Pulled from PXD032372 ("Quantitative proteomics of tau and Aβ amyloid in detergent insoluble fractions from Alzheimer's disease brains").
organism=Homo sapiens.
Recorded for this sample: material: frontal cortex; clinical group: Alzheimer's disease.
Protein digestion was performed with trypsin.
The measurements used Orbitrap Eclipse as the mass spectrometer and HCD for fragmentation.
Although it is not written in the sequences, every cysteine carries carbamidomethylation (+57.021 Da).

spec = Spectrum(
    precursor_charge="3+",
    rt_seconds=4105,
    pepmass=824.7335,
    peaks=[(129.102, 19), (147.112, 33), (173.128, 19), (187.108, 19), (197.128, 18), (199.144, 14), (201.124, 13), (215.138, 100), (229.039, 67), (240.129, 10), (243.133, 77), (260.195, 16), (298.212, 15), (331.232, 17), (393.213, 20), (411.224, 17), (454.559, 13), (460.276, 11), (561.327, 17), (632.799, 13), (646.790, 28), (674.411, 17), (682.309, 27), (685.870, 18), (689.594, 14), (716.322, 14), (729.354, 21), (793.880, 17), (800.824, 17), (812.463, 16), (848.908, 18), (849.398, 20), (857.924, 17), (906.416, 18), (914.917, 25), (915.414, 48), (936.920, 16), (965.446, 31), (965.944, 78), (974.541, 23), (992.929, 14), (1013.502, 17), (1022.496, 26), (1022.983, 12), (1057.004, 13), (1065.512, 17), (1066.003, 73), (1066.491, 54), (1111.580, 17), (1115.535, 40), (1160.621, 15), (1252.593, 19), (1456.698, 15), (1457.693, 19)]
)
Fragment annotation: -
Proposed sequence: none found